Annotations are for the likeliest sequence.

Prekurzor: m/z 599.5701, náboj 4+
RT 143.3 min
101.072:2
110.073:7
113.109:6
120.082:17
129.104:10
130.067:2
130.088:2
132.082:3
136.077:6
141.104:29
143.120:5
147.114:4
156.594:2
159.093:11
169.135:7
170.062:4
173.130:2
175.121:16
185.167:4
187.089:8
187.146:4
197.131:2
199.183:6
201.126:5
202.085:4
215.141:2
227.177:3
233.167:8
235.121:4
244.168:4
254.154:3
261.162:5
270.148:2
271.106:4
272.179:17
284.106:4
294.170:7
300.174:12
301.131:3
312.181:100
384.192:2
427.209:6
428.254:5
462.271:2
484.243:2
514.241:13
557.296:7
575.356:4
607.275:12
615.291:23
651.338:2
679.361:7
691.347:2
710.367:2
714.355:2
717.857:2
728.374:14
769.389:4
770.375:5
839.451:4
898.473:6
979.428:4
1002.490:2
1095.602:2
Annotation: [(101.072, "imm. Q"), (110.073, "imm. H"), (156.594, "y2^2"), (159.093, "imm. W"), (169.135, "PV-CO internal"), (173.130, "SL-CO internal"), (175.121, "y1"), (187.146, "LT-CO internal"), (197.131, "PV internal"), (199.183, "IL-CO internal"), (201.126, "SL internal"), (202.085, "NS internal"), (215.141, "LT internal"), (227.177, "IL internal"), (254.154, "PVG internal"), (272.179, "a2"), (294.170, "y2-H2O"), (300.174, "b2"), (301.131, "WN internal"), (312.181, "y2"), (427.209, "y3"), (514.241, "y4"), (615.291, "y5"), (651.338, "b11^2"), (691.347, "b12-NH3^2"), (710.367, "y6-H2O"), (728.374, "y6"), (769.389, "b14-NH3^2")]
Suggested sequence: IWNSSLQTNKEPVGILTSN(deam)HR
P(correct): 0.90
PTMs: deamidation on N19
Molecular formula: C104H167N31O34
Precursor mass error: +9.2 ppm
Share of listed intensity explained: 59%
Bond coverage: 8 of 20
Protein match: Carnitine O-acetyltransferase (CRAT, P43155)

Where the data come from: Organism of origin: Homo sapiens. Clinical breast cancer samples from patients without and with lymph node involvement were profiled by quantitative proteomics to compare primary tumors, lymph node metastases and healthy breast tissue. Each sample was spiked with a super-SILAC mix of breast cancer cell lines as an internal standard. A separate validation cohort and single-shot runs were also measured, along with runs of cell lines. Recorded for this sample: material: cell line. Cleavage enzyme: trypsin. Note that fragmentation was by HCD.